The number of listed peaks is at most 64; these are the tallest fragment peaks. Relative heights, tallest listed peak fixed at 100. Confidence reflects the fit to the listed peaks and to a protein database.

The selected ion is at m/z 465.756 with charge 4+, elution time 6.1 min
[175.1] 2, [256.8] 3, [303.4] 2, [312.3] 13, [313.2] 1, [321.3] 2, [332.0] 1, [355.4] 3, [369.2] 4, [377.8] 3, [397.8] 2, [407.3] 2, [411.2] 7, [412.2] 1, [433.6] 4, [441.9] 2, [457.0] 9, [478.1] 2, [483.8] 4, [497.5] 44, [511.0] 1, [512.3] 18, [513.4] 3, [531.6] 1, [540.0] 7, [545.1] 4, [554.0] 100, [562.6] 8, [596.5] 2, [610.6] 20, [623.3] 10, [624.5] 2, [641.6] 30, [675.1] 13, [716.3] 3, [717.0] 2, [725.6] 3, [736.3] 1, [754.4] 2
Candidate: [TMT6plex]-QGQGHGAQLLETVHR
Certainty: 0.99
Matched intensity: 83% | From protein: Histone acetyltransferase type B catalytic subunit (HAT1, O14929) | Species: Homo sapiens | Precursor neutral mass: 1858.995 Da | Peptide ends: one end was not made by the enzyme | Order taken from the database: Q1-H5, G6-A7
Identified fragments: 175.1 = y(1); 256.8 = y(4)++; 312.3 = y(2); 321.3 = y(5)++; 377.8 = y(6)++; 411.2 = y(3); 412.2 = y(3) 13C; 433.6 = b(7)++; 497.5 = b(8)++; 512.3 = y(4); 513.4 = y(4) 13C; 554.0 = b(9)++; 562.6 = y(10)++; 610.6 = b(10)++; 623.3 = y(5)-H2O; 624.5 = y(5)-H2O 13C; 641.6 = y(5); 675.1 = b(11)++; 725.6 = b(12)++

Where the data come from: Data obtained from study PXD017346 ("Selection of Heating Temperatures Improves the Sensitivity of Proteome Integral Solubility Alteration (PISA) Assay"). The sample is from Homo sapiens. The protease used was trypsin. The instrument in this experiment was Orbitrap Fusion; ions were fragmented by CID. The fragment scans are low resolution (about ±0.5 m/z).